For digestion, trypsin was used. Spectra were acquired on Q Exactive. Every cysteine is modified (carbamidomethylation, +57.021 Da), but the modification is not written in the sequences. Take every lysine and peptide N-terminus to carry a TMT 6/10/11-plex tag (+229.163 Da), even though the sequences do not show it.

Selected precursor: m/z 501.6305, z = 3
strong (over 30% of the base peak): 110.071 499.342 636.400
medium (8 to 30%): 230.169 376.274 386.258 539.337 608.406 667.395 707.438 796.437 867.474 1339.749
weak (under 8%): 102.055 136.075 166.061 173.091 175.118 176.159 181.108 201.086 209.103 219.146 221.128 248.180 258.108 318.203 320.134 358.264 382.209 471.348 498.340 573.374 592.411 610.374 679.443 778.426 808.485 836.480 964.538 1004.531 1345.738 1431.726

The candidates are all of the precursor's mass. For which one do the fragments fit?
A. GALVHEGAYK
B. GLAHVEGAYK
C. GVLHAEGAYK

Candidate C, GVLHAEGAYK.

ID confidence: confident, 99%
Annotation: 376.274 is y1; 539.337 is y2; 610.374 is y3; 667.395 is y4; 796.437 is y5; 867.474 is y6; 1004.531 is y7; 386.258 is b2; 499.342 is b3; 636.400 is b4; 707.438 is b5; 836.480 is b6; 964.538 is b8; 778.426 is y5-H2O; 358.264 is a2; 471.348 is a3; 608.406 is a4; 679.443 is a5; 808.485 is a6; 173.091 is int AE-CO; 181.108 is int HA-CO; 201.086 is int AE; 209.103 is int HA; 258.108 is int AEG; 102.055 is imm E; 110.071 is imm H; 136.075 is imm Y; 230.169 is cleaved tag